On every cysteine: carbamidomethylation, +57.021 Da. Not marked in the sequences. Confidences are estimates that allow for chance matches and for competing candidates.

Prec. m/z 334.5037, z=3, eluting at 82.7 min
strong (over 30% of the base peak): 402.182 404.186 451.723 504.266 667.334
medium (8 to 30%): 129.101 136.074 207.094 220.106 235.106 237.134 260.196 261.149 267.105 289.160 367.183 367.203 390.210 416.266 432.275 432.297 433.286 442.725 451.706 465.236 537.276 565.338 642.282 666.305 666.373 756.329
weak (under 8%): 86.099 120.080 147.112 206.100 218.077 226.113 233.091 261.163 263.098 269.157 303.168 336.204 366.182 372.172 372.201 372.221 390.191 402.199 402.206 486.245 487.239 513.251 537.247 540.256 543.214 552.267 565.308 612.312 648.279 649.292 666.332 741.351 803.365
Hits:
* VVHEFENK [near certain]
PTMs: none
Calculated monoisotopic mass: 1000.4978 Da
Precursor error: -8.5 ppm
Matched intensity: 33%
Backbone bonds with an ion: 7 of 7
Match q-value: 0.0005
Peak identities: 451.723 -> y7++ | 402.182 -> y6++ | 666.305 -> y5+ | 129.101 -> y1-H2O+ | 442.725 -> y7-H2O++ | 537.276 -> y4+ | 261.149 -> y2+ | 465.236 -> b4+ | 803.365 -> y6+ | 147.112 -> y1+ | 336.204 -> b3+ | 543.214 -> internal HEFE | 390.191 -> y3+ | 612.312 -> b5+ | 649.292 -> y5-NH3+ | 120.080 -> immonium F | 741.351 -> b6+

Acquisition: Sample conditions: organism: Helicobacter pylori. Protease for the digest: trypsin.